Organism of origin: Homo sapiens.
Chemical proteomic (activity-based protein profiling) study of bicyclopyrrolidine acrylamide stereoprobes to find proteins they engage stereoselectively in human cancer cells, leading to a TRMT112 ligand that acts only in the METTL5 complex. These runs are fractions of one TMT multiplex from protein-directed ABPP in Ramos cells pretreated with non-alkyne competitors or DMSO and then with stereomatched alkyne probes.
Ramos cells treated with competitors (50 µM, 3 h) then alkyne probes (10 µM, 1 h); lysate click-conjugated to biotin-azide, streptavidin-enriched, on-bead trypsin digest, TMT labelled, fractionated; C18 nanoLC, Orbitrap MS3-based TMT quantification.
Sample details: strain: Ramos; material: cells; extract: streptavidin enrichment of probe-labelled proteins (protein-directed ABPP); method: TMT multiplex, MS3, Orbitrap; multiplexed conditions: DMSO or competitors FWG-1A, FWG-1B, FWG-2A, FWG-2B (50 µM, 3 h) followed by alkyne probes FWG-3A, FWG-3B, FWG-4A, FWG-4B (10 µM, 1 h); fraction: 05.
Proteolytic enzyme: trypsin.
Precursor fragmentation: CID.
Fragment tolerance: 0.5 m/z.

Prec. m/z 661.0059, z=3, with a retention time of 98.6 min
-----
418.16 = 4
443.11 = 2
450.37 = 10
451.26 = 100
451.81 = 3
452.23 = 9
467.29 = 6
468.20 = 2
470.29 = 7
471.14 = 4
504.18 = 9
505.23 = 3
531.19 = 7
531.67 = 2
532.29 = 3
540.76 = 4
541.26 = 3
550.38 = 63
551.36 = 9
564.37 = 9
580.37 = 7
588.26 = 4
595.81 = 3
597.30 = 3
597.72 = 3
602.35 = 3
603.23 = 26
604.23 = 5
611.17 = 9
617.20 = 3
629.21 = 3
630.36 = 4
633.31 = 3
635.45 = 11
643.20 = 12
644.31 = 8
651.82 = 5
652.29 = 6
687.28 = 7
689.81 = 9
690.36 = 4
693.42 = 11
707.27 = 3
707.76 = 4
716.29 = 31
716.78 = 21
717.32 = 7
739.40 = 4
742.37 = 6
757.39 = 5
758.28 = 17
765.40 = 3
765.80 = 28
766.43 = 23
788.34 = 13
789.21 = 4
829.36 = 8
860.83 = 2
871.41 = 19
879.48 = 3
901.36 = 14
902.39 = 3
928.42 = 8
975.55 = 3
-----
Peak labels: 451.26 y1, 550.38 y2, 597.30 y7^2, 689.81 y9^2, 739.40 y10^2, 504.18 b4, 603.23 b5, 788.34 b7, 901.36 b8, 716.29 b12^2, 765.80 b13^2, 505.23 b4 iso1, 551.36 y2 iso1, 604.23 b5 iso1, 789.21 b7 iso1, 902.39 b8 iso1
Putative peptide: [+42.0106]-AM[+15.9949]DQVNALC[+57.0215]EQLVK[+304.2071] (99%)
Modified residues: acetylation on the N-terminus, oxidation on M2, carbamidomethylation on C9 and a TMTpro tag on K14 | Formula: C77[13C]7H142N20[15N]2O28S2 | Monoisotopic mass: 1979.9981 Da | Explained intensity: 51% | Cleavages seen: 6 of 13 | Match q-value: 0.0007 | Source protein: Exportin-5 (XPO5, Q9HAV4) | Location: 2-15 | Species: Homo sapiens | Stretches of unproven order: A1-Q4, N6-A7, C9-L12